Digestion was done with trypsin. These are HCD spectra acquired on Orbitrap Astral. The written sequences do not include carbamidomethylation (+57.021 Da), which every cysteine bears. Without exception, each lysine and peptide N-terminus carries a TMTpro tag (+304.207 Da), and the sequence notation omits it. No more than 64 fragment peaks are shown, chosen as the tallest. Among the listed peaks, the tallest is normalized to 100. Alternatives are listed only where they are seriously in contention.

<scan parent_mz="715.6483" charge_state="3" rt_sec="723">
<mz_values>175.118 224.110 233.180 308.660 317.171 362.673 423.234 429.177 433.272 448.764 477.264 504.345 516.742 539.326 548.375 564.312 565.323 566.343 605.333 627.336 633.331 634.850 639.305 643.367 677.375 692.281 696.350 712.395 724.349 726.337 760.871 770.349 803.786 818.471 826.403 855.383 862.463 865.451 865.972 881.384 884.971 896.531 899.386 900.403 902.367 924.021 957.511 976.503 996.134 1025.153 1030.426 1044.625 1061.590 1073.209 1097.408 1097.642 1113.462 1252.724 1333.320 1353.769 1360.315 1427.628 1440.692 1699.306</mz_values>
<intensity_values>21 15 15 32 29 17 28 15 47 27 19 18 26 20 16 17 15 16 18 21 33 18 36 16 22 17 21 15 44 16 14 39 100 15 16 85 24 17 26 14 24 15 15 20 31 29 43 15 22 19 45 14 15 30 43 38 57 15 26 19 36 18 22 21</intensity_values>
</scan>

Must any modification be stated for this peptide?
Yes. To report: oxidation on M6.

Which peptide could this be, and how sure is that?
QMCMIM(ox)MEMTDFTR, 0.98

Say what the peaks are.
ion	m/z
y1+	175.118
y3+	423.234
b1+	433.272
b2+	564.312
y5+	639.305
a3+	696.350
b3+	724.349
y6+	770.349
b4+	855.383
y7-H2O+	881.384
y7+	899.386
y8+	1030.426
y9-CH4SO+	1113.462

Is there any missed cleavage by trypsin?
Missed cleavages: none.